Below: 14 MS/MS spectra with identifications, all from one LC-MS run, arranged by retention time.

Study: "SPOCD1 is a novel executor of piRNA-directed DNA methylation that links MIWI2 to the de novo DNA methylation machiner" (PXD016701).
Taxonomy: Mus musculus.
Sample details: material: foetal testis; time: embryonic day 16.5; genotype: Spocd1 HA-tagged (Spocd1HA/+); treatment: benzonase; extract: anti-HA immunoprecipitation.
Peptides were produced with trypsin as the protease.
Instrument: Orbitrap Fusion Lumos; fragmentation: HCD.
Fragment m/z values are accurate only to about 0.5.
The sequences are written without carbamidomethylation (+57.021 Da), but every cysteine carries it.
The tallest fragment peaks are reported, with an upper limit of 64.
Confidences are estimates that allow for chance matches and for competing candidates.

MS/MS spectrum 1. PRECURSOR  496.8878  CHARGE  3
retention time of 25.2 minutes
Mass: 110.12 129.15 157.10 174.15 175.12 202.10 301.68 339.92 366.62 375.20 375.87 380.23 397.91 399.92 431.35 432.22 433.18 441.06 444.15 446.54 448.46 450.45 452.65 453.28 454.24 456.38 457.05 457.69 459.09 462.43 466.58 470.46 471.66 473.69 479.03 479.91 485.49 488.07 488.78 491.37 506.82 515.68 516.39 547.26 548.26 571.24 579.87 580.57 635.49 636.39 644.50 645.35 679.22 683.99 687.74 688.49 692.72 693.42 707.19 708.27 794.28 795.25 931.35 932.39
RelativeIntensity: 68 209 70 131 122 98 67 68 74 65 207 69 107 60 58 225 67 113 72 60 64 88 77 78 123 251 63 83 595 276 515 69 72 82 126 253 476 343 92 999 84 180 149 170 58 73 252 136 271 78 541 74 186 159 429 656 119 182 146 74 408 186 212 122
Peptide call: NSEKVHSCDQER - very strong
Modified residues: only the fixed ones
Elemental formula: C57H93N21O24S
From protein: SPARC-related modular calcium-binding protein 1 (Smoc1, Q8BLY1)
Residues whose order the peaks leave open: Q10-E11
Peak assignments: 110.12 [immonium H]; 157.10 [y1-18]; 174.15 [a2]; 175.12 [y1]; 202.10 [b2]; 397.91 [y6^2+]; 432.22 [y3]; 433.18 [y3 isotope]; 459.09 [y11^3+ or b4]; 466.58 [y7^2+]; 471.66 [b8^2+]; 506.82 [y8-18^2+]; 515.68 [y8^2+]; 547.26 [y4]; 548.26 [y4 isotope]; 579.87 [y9^2+]; 644.50 [y10^2+]; 687.74 [y11^2+]; 707.19 [y5]; 708.27 [y5 isotope]; 794.28 [y6]; 795.25 [y6 isotope]; 931.35 [y7]; 932.39 [y7 isotope]

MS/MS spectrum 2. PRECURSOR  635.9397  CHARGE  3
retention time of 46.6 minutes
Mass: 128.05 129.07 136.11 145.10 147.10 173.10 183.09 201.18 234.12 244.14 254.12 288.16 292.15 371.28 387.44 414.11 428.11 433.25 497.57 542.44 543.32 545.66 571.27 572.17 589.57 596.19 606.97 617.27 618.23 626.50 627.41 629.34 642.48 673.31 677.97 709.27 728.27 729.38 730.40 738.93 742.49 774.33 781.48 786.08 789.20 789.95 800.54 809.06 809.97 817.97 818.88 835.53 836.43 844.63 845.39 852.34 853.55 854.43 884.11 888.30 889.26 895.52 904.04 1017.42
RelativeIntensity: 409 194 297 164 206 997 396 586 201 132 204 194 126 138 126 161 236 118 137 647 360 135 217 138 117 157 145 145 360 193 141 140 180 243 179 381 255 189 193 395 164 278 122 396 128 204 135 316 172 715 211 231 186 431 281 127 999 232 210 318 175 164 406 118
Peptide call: VTAGTSNEEECWNGHSK - very strong
Modified residues: only the fixed ones
Elemental formula: C77H116N24O31S
From protein: Glypican-6 (Gpc6, Q9R087)
Residues whose order the peaks leave open: S6-E9, W12-N13
Peak assignments: 147.10 [y1]; 173.10 [a2]; 183.09 [b2-18]; 201.18 [b2]; 234.12 [y2]; 244.14 [a3]; 254.12 [b3-18]; 371.28 [y3]; 428.11 [y4]; 728.27 [y6]; 738.93 [y12^2+]; 789.20 [y13^2+]; 817.97 [y14^2+]; 853.55 [y15^2+]; 888.30 [y7]; 904.04 [y16^2+]; 1017.42 [y8]

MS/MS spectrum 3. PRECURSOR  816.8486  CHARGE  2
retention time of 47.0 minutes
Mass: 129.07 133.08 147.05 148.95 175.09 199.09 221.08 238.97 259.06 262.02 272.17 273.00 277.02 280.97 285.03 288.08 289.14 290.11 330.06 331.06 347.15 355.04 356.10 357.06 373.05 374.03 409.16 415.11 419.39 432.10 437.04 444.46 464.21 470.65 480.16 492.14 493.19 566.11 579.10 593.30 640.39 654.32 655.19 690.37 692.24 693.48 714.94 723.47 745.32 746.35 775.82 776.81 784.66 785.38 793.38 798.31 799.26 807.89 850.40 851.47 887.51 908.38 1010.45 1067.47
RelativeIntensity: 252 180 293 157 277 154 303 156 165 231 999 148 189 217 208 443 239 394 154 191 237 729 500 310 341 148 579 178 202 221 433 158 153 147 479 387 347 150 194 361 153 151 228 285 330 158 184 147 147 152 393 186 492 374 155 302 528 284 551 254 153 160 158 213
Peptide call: CEM[Oxidation]EGCGTVLAHPR - very strong
Modified residues: oxidation on M3
Elemental formula: C64H105N21O23S3
Residues whose order the peaks leave open: C1-E2
Peak assignments: 133.08 [a1]; 175.09 [y1]; 262.02 [a2]; 272.17 [y2]; 290.11 [b2]; 409.16 [y3]; 437.04 [b3]; 480.16 [y4]; 566.11 [b4]; 593.30 [y5]; 692.24 [y6]; 793.38 [y7]; 807.89 [precursor-18^2+]; 850.40 [y8]; 851.47 [y8 isotope]; 1010.45 [y9]; 1067.47 [y10]

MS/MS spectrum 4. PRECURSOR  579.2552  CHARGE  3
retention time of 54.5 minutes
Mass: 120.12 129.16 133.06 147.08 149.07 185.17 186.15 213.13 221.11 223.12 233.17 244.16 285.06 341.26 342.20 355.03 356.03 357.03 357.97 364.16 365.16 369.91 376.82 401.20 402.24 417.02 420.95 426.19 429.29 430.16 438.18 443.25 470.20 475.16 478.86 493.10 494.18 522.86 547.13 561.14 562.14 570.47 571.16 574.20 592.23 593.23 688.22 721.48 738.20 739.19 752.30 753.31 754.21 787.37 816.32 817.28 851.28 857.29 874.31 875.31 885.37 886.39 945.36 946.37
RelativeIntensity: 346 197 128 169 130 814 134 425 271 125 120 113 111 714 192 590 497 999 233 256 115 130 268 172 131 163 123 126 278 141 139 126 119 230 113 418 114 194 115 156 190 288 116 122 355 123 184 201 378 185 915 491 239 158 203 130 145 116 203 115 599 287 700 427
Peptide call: TQAHQGDFVCVECGK - very strong
Modified residues: only the fixed ones
Elemental formula: C71H110N22O25S2
Residues whose order the peaks leave open: T1-H4, Q5-D7, C13-G14
Peak assignments: 120.12 [immonium F]; 147.08 [y1]; 364.16 [y3]; 369.91 [b7^2+]; 376.82 [y6^2+]; 426.19 [y7^2+]; 438.18 [b4]; 443.25 [b8^2+]; 475.16 [y4-18]; 493.10 [y4]; 494.18 [y4 isotope]; 574.20 [y5-18]; 592.23 [y5]; 593.23 [y5 isotope]; 738.20 [b7]; 739.19 [b7 isotope]; 752.30 [y6]; 753.31 [y6 isotope]; 851.28 [y7]; 885.37 [b8]; 886.39 [b8 isotope]

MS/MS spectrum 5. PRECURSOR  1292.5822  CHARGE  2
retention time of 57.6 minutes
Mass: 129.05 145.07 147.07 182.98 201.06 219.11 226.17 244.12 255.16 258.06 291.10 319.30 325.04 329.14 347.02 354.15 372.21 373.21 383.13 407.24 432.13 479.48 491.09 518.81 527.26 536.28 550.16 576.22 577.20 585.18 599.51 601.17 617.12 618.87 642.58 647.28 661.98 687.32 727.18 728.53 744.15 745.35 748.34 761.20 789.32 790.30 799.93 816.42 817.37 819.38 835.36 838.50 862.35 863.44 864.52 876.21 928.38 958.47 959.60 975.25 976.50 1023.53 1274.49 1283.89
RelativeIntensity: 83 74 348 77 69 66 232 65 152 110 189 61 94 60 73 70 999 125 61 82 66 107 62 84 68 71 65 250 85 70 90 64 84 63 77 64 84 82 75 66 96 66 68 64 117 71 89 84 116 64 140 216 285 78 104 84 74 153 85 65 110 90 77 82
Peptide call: GKSPSCSNQDSGDAVASTSTAGFPQK - strong
Modified residues: only the fixed ones
Elemental formula: C104H166N32O43S
From protein: Melanoma-associated antigen B4 (Mageb4, A2A9R3)
Residues whose order the peaks leave open: G1-C6, S7-A16, S17-T18, G22-F23, P24-Q25
Peak assignments: 129.05 [y1-18]; 147.07 [y1]; 255.16 [b3-18]; 258.06 [y2-17]; 354.15 [y3-18]; 372.21 [y3]; 373.21 [y3 isotope]; 576.22 [y5]; 577.20 [y5 isotope]; 617.12 [b6]; 647.28 [y6]; 687.32 [b7-17]; 748.34 [y7]; 817.37 [y8-18]; 835.36 [y8]; 928.38 [b9-18]; 1023.53 [y10]

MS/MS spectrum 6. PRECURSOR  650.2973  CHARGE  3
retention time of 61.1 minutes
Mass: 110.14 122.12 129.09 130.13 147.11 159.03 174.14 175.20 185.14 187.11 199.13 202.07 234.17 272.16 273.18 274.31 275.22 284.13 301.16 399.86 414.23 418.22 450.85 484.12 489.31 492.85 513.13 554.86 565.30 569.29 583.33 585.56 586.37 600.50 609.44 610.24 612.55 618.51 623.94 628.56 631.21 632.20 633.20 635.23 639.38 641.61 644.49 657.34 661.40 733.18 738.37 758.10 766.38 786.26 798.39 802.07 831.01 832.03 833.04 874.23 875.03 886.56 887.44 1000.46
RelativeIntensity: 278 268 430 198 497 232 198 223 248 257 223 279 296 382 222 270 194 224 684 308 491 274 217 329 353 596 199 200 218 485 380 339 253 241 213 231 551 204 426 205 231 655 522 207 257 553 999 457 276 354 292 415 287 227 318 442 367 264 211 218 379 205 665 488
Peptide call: NSSGKNDFDWHQDALSK - very strong
Modified residues: none
Elemental formula: C83H121N25O30
From protein: Teashirt homolog 2 (Tshz2, Q68FE9)
Residues whose order the peaks leave open: G4-K5, N6-D7, F8-W10, Q12-D13
Peak assignments: 110.14 [immonium H]; 129.09 [y1-18]; 147.11 [y1]; 159.03 [immonium W]; 174.14 [a2 or y3^2+]; 185.14 [b2-17]; 202.07 [b2]; 234.17 [y2]; 399.86 [y7^2+]; 418.22 [y4]; 492.85 [y8^2+ or y12^3+]; 583.33 [y15^3+]; 612.55 [y16^3+]; 623.94 [y10^2+]; 644.49 [precursor-18^3+]; 661.40 [y6]; 738.37 [y12^2+]; 766.38 [b13^2+]; 798.39 [y7]; 802.07 [b14^2+]; 831.01 [y14^2+]

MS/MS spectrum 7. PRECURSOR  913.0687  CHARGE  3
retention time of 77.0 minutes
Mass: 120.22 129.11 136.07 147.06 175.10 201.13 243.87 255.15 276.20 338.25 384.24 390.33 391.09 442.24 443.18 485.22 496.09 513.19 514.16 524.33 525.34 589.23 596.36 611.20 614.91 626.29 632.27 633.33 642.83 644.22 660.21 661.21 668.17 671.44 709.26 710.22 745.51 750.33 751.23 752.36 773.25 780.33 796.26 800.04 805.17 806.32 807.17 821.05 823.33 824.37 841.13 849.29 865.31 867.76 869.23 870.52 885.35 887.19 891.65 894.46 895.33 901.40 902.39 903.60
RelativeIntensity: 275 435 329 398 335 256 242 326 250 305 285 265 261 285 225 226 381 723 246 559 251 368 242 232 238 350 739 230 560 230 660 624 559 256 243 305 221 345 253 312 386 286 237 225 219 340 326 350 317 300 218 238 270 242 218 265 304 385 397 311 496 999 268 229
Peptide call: KANSPAGFQPSYGSEEGTNM[Oxidation]GSWYR - strong
Modified residues: oxidation on M20
Elemental formula: C118H169N33O41S
From protein: G-protein coupled receptor-associated sorting protein 1 (Gprasp1, Q5U4C1)
Residues whose order the peaks leave open: K1-S4, P5-G7, S11-Y12, G13-M20
Peak assignments: 120.22 [immonium F]; 136.07 [immonium Y]; 175.10 [y1]; 201.13 [b4^2+]; 338.25 [y2]; 384.24 [b4-17]; 524.33 [y3]; 525.34 [y3 isotope]; 611.20 [y4]; 626.29 [b7]; 668.17 [y5]; 745.51 [y13^2+]; 773.25 [b8]; 870.52 [y15^2+]; 901.40 [b9]; 902.39 [b9 isotope]

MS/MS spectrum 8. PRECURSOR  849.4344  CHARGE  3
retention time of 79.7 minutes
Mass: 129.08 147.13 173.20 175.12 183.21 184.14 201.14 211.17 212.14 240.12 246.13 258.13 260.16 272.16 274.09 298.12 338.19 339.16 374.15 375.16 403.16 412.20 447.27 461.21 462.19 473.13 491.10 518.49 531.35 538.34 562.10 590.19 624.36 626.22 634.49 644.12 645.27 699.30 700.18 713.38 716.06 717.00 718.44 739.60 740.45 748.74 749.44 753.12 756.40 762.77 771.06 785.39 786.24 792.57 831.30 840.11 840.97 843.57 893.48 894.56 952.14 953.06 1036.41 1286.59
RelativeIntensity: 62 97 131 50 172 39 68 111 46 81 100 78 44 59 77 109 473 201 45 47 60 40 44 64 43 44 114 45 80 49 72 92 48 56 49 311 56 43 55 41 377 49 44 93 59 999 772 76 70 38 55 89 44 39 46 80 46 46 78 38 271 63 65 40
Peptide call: CIEKIPCSQPPTIEHGSINLPR - very strong
Modified residues: only the fixed ones
Elemental formula: C109H180N32O34S2
From protein: Complement factor H (Cfh, P06909)
Residues whose order the peaks leave open: C1-I2, P6-Q9, P10-I13, S17-L20
Peak assignments: 175.12 [y1]; 246.13 [a2]; 272.16 [y2]; 274.09 [b2]; 375.16 [a3]; 403.16 [b3]; 447.27 [y8^2+]; 531.35 [b4]; 626.22 [b5-18]; 644.12 [b5]; 645.27 [b5 isotope]; 699.30 [y6]; 716.06 [y13^2+]; 756.40 [y7]; 762.77 [b13^2+]; 843.57 [precursor-18^3+]; 893.48 [y8]; 894.56 [y8 isotope]; 952.14 [y17^2+]

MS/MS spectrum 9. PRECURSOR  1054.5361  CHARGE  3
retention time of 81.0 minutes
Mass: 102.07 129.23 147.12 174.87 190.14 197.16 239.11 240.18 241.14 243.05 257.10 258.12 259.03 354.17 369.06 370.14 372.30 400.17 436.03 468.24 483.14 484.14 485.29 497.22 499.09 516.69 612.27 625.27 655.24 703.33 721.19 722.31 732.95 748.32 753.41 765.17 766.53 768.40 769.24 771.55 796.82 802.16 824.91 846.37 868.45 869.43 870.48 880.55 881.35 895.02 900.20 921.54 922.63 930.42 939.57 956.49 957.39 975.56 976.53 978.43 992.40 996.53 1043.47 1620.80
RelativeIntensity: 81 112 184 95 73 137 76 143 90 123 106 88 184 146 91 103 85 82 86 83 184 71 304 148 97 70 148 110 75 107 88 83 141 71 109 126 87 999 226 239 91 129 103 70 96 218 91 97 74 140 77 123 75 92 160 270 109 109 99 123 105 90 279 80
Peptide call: [Gln->pyro-Glu]-QLEEEQKQKPTGIGAPAACVSSTPSVPAAAR - strong
Modified residues: cyclisation to pyroglutamate on the N-terminus
Elemental formula: C134H221N39O47S
From protein: Symplekin (Sympk, Q80X82)
Residues whose order the peaks leave open: Q1-E3, Q6-K7, K9-A15, P16-A17, C19-V20, P24-V26, P27-R31
Peak assignments: 197.16 [a2]; 243.05 [y5^2+]; 354.17 [b3]; 370.14 [y4-18]; 468.24 [y5-17]; 483.14 [b4]; 484.14 [b4 isotope]; 485.29 [y5]; 612.27 [b5]; 768.40 [y8]; 769.24 [y8 isotope]; 771.55 [y16^2+]; 868.45 [b7]; 869.43 [y9]; 870.48 [y9 isotope]; 895.02 [b17^2+]; 921.54 [b18-18^2+]; 930.42 [b18^2+]; 956.49 [y10]; 957.39 [y10 isotope]; 978.43 [b8-18]; 996.53 [b8]; 1043.47 [y11]; 1620.80 [b15]

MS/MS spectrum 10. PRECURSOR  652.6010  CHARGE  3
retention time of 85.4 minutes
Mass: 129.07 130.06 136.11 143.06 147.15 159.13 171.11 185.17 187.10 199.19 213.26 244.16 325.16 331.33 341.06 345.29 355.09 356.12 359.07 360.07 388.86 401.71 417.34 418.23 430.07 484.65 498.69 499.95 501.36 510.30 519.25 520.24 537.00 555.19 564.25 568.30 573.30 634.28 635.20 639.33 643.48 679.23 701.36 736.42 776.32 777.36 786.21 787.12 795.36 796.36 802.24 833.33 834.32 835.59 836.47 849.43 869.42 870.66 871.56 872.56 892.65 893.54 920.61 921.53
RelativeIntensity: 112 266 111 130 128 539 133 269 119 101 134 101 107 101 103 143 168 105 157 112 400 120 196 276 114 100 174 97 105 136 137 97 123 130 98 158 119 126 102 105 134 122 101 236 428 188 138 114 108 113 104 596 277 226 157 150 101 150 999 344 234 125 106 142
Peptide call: GSECSEWTWGPCTPSSK - very strong
Modified residues: only the fixed ones
Elemental formula: C82H118N22O30S2
From protein: Midkine (Mdk, P12025)
Residues whose order the peaks leave open: G1-T8, P14-S16
Peak assignments: 129.07 [y1-18]; 130.06 [y1-17]; 147.15 [y1]; 159.13 [immonium W]; 388.86 [y7^2+]; 417.34 [y8^2+]; 418.23 [y4]; 510.30 [y9^2+]; 519.25 [y5]; 639.33 [b11^2+]; 679.23 [y6]; 776.32 [y7]; 777.36 [y7 isotope]; 833.33 [y8]; 834.32 [y8 isotope]

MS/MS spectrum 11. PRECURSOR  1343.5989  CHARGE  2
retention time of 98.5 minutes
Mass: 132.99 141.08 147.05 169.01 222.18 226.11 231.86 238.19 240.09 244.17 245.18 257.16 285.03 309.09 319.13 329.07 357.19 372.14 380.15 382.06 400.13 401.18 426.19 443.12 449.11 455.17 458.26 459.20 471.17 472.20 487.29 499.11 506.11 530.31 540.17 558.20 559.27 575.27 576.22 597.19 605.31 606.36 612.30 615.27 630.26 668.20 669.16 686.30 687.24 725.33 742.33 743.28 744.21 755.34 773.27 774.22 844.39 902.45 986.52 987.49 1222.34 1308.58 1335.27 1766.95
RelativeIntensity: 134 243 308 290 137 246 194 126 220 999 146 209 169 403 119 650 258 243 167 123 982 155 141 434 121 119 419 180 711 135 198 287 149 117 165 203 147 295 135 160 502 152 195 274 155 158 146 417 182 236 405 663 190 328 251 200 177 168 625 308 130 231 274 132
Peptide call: APACASQSFCESSSETPFHFTLPK - very strong
Modified residues: only the fixed ones
Elemental formula: C117H172N30O39S2
Residues whose order the peaks leave open: F9-T16, P17-F18
Peak assignments: 141.08 [a2]; 147.05 [y1]; 169.01 [b2]; 222.18 [b3-18]; 226.11 [y2-18]; 240.09 [b3]; 244.17 [y2]; 357.19 [y3]; 372.14 [a4]; 382.06 [b4-18]; 400.13 [b4]; 401.18 [b4 isotope]; 443.12 [a5]; 458.26 [y4]; 471.17 [b5]; 472.20 [b5 isotope]; 540.17 [b6-18]; 558.20 [b6]; 605.31 [y5]; 606.36 [y5 isotope]; 668.20 [b7-18]; 686.30 [b7]; 687.24 [b7 isotope]; 725.33 [y6-17]; 742.33 [y6]; 755.34 [b8-18]; 773.27 [b8]; 902.45 [b9-18]; 986.52 [y8]; 987.49 [y8 isotope]; 1308.58 [y23^2+]

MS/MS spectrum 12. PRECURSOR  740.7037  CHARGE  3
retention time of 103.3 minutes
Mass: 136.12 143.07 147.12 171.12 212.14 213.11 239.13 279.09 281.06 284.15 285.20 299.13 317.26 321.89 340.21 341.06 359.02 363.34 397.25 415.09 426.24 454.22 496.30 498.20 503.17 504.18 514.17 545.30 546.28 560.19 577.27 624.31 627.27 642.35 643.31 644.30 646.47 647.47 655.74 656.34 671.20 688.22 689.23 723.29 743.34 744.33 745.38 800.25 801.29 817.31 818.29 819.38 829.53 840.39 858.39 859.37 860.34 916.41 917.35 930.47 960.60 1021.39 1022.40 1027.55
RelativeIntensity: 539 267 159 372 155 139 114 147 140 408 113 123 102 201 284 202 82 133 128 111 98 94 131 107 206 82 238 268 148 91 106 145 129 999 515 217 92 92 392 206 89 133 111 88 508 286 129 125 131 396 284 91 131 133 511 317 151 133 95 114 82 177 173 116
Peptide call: GLLPNQYGQEVYDTPPMAVK - very strong
Modified residues: none
Elemental formula: C100H154N24O31S
From protein: Breast cancer anti-estrogen resistance protein 1 (Bcar1, Q61140)
Residues whose order the peaks leave open: G1-L2, P4-V11, P16-M17, A18-V19
Peak assignments: 136.12 [immonium Y]; 143.07 [a2]; 147.12 [y1]; 171.12 [b2]; 284.15 [b3]; 317.26 [y3]; 321.89 [y6^2+]; 545.30 [y5]; 624.31 [y6-18]; 642.35 [y6]; 643.31 [y6 isotope]; 743.34 [y7]; 744.33 [y7 isotope]; 829.53 [b15-18^2+]; 840.39 [y8-18]; 858.39 [y8]; 859.37 [y8 isotope]; 1021.39 [y9]

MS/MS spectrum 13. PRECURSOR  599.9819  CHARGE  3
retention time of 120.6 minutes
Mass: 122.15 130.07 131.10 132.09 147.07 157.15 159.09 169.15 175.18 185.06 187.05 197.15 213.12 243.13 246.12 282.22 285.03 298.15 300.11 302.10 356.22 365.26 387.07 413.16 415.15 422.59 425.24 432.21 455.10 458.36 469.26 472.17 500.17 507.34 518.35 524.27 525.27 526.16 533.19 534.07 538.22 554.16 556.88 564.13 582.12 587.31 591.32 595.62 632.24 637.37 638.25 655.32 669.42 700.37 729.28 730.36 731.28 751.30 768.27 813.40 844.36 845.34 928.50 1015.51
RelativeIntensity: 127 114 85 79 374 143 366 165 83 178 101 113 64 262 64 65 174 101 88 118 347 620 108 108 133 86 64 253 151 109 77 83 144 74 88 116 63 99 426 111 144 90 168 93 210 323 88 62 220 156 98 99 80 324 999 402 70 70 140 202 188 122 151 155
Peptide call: NQIVSLLWDPVTPCR - very strong
Modified residues: only the fixed ones
Elemental formula: C80H128N22O23S
From protein: Elongator complex protein 1 (Elp1, Q7TT37)
Residues whose order the peaks leave open: N1-Q2, S5-L6, P13-C14
Peak assignments: 157.15 [y1-18]; 159.09 [immonium W]; 175.18 [y1]; 243.13 [b2]; 356.22 [b3]; 365.26 [y6^2+]; 415.15 [y3-17]; 422.59 [y7^2+]; 432.21 [y3]; 455.10 [b4]; 524.27 [b5-18]; 533.19 [y4]; 534.07 [y4 isotope]; 632.24 [y5]; 637.37 [b6-18]; 655.32 [b6]; 729.28 [y6]; 730.36 [y6 isotope]; 751.30 [b7-17]; 768.27 [b7]; 844.36 [y7]; 845.34 [y7 isotope]

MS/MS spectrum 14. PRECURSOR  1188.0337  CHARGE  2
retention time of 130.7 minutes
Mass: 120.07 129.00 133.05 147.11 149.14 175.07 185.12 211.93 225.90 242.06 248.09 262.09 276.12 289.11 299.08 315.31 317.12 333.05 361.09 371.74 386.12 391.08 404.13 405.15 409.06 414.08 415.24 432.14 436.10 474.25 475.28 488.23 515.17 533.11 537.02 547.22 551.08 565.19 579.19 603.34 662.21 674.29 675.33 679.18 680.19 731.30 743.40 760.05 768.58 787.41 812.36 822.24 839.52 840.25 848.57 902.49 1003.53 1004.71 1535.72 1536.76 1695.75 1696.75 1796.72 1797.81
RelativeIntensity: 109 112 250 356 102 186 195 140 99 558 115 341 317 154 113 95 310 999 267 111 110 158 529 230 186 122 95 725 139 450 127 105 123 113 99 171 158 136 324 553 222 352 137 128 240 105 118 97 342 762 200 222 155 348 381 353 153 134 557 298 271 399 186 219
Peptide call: DCGVFTCPNSSFTDLAEIVSR - very strong
Modified residues: only the fixed ones
Elemental formula: C100H155N27O36S2
From protein: Patatin-like phospholipase domain-containing protein 7 (Pnpla7, A2AJ88)
Residues whose order the peaks leave open: D1-C2, P8-F12
Peak assignments: 120.07 [immonium F]; 175.07 [y1]; 248.09 [a2]; 262.09 [y2]; 276.12 [b2]; 333.05 [b3]; 361.09 [y3]; 404.13 [a4]; 414.08 [b4-18]; 432.14 [b4]; 474.25 [y4]; 475.28 [y4 isotope]; 579.19 [b5]; 603.34 [y5]; 662.21 [b6-18]; 674.29 [y6]; 675.33 [y6 isotope]; 680.19 [b6]; 768.58 [y14^2+]; 787.41 [y7]; 822.24 [b7-18]; 839.52 [y15-18^2+]; 840.25 [b7]; 848.57 [y15^2+]; 902.49 [y8]; 1003.53 [y9]; 1535.72 [y14]; 1536.76 [y14 isotope]; 1695.75 [y15]; 1796.72 [y16]; 1797.81 [y16 isotope]